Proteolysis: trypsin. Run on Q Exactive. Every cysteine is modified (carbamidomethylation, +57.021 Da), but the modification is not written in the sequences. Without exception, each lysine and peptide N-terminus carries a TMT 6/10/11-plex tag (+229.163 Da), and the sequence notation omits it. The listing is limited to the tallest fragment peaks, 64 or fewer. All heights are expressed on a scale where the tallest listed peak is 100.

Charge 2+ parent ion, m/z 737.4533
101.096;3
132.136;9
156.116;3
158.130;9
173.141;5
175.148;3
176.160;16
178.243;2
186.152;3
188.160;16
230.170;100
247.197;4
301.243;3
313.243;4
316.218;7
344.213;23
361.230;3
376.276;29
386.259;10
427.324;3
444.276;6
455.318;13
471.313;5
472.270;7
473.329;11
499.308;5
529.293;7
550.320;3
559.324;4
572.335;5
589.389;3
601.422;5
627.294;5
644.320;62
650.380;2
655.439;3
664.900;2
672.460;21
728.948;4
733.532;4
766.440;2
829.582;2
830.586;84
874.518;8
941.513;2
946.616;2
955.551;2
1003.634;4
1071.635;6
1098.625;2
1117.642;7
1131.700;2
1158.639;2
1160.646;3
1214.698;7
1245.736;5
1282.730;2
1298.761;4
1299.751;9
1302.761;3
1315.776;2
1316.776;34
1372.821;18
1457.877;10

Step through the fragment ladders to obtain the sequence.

The neutral mass is 1472.892 Da for the 2+ precursor at m/z 737.4533.

y series, read from the C-terminus, beginning at water plus a proton (19.018):
y1 376.276: +357.258 = K(+229.16)
y2 733.532: +357.256 = K(+229.16)
y3 830.586: +97.054 = P
Interval from the last y ion to the full peptide (MH+): 643.31 = an unread stretch

From a start of one proton (1.007), the b ions read from the N-terminal end:
b1 344.213: +343.206 = N with the terminal +229.16
b2 472.270: +128.057 = Q
b3 529.293: +57.023 = G
b4 644.320: +115.027 = D
b6 1098.625: +454.305 = tentatively K(+229.16) + P, order unknown
Remainder from the last b ion to MH+ minus water: 357.26 = K(+229.16)

The matched peptide reads NQGDPKK and has a calculated mass of 1472.892 Da.

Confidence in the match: very strong, 99%
Peak annotations: y1 = 376.28 | y2 = 733.53 | y3 = 830.59 | b1 = 344.21 | b2 = 472.27 | b3 = 529.29 | b4 = 644.32 | b6 = 1098.63 | b4-NH3 = 627.29 | a1 = 316.22 | a2 = 444.28 | tag ion = 230.17